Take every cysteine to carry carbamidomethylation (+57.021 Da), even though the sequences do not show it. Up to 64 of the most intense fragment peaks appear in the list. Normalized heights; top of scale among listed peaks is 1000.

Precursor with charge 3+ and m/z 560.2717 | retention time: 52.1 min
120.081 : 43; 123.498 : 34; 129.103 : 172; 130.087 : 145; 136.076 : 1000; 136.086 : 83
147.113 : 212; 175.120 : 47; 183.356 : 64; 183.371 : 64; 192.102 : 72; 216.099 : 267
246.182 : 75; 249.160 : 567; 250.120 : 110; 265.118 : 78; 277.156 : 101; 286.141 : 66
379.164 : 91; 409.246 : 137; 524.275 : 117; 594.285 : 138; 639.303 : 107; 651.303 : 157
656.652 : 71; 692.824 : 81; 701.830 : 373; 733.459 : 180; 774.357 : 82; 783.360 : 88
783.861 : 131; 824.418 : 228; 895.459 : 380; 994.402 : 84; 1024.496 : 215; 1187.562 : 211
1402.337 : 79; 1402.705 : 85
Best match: IYTNYEAGKDDYVK (confidence 0.99)
Precursor error: +2.8 ppm; Explained intensity: 83%; Residues the ladder does not order: G8-K9
Fragment annotation: 147.113: y1 +K | 246.182: y2 +V | 409.246: y3 +Y | 524.275: y4 +D | 639.303: y5 +D | 824.418: y7 +GK | 895.459: y8 +A | 1024.496: y9 +E | 1187.562: y10 +Y | 594.285: y10++ | 651.303: y11++ +N | 701.830: y12++ +T | 783.360: y13++ +Y | 277.156: b2 +IY | 129.103: y1-H2O | 130.087: y1-NH3 | 692.824: y12-H2O++ | 774.357: y13-H2O++ | 249.160: a2 | 216.099: int TN | 265.118: int YT | 379.164: int YTN | 136.076: imm(Y) | 783.861: y13++ isotope

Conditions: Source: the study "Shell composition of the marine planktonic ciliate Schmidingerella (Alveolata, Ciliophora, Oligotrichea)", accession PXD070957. Conditions of this sample: organism: Schmidingerella; strain: SPMC 176; material: shells; medium: artificial seawater with f/2 medium, fed Heterocapsa triquetra and Isochrysis galbana; extract: proteinase K then trypsin digest. Proteins were cut into peptides with trypsin. The peptide ions were fragmented by HCD; the mass spectrometer was Q Exactive.